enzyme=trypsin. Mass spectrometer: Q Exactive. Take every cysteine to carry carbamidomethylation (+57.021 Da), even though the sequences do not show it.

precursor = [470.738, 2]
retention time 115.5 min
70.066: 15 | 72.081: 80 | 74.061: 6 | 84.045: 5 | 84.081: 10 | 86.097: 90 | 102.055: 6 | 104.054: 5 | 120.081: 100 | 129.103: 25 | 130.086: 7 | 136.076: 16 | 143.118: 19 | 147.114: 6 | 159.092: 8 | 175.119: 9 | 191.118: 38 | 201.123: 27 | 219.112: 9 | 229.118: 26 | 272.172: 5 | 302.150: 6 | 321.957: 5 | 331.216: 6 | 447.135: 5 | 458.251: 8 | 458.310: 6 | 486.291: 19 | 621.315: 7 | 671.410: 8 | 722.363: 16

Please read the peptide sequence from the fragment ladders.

The 2+ precursor ion, m/z 470.738, has neutral mass 939.461 Da.

y ladder from the C-terminus, baseline water + proton = 19.018:
y1 175.119: +156.101 = R
y2 272.172: +97.053 = P
y3 458.251: +186.079 = W
y4 621.315: +163.064 = Y
y5 722.363: +101.048 = T
Between the last y ion and the whole peptide (MH+): 218.11 = a gap (could be A + F, in either order)

So far the sequence reads (218.11 Da)TYWPR, with masses in place of the unread parts.

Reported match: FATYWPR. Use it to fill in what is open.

- FA: calculated 218.106, observed 218.11
Calculated mass 939.460 Da; observed 939.461 Da.

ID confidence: 99%
Fragment annotation: 120.08 [imm F] | 191.12 [a2] | 722.36 [y5] | 136.08 [imm Y] | 70.07 [imm P] | 219.11 [b2] | 175.12 [y1] | 458.25 [y3] | 159.09 [imm W] | 621.32 [y4] | 74.06 [imm T] | 302.15 [b3-H2O] | 272.17 [y2]